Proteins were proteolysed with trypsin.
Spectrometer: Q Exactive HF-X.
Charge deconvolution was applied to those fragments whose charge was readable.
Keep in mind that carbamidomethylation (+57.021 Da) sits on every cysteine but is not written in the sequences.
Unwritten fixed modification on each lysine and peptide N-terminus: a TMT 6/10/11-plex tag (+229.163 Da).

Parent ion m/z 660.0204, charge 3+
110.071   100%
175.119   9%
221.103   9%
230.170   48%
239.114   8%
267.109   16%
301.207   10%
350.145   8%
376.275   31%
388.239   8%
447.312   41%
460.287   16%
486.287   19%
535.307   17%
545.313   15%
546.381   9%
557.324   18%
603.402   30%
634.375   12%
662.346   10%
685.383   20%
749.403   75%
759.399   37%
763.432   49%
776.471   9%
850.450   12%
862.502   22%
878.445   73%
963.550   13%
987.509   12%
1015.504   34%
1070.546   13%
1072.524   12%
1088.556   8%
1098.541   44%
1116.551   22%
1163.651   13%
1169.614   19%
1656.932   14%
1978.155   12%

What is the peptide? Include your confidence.
ASFVDEHTVCGVAK
Probability correct: 99%

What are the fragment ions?
376.275 = y1, 447.312 = y2, 546.381 = y3, 603.402 = y4, 763.432 = y5, 862.502 = y6, 963.550 = y7, 301.207 = b1, 388.239 = b2, 535.307 = b3, 634.375 = b4, 749.403 = b5, 878.445 = b6, 1015.504 = b7, 1116.551 = b8, 1098.541 = b8-H2O, 850.450 = a6, 987.509 = a7, 1088.556 = a8, 221.103 = int. HT-H2O, 239.114 = int. HT, 267.109 = int. EH, 110.071 = imm(H), 230.170 = cleaved tag